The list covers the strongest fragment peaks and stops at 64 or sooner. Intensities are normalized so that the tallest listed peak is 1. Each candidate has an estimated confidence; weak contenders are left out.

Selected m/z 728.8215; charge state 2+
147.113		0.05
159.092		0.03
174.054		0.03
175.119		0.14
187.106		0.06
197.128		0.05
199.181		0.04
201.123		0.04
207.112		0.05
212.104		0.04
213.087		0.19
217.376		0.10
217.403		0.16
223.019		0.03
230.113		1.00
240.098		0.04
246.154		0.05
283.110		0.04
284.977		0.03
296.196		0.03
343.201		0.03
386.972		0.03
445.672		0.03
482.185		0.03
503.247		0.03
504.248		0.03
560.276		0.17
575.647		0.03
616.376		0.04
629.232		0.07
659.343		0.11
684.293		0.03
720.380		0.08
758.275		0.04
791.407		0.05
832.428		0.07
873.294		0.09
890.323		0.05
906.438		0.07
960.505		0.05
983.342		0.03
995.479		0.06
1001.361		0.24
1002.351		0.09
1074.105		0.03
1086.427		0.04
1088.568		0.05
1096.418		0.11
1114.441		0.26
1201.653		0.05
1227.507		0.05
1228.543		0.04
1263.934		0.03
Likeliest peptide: SGMSHEEDQLIPN
How sure: 99%
Modified residues: none
Elemental formula: C59H93N17O24S
Monoisotopic mass: 1455.6300 Da
Explained intensity: 50%
Bond coverage: 6 of 12
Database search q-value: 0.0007
Taxon: Homo sapiens
Measured neutral mass: 1455.628 Da
Peptide ends: one end was not made by the enzyme
Order not fixed by the main ion series: S1-E6, P12-N13
Peaks accounted for: 230.113 y2 | 1114.441 b10 | 1001.361 b9 | 213.087 y2-NH3 | 1096.418 b10-H2O | 873.294 b8 | 629.232 b6 | 1227.507 b11 | 758.275 b7 | 212.104 y2-H2O | 343.201 y3 | 482.185 b5-H2O | 983.342 b9-H2O

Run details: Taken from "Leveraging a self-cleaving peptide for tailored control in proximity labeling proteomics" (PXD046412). The sample originates from Homo sapiens. Sample conditions: material: cells; extract: streptavidin pull-down of biotinylated proteins. Proteins were proteolysed with trypsin. The data come from Q Exactive HF. The software merged each recognised isotope cluster into one peak at charge 1.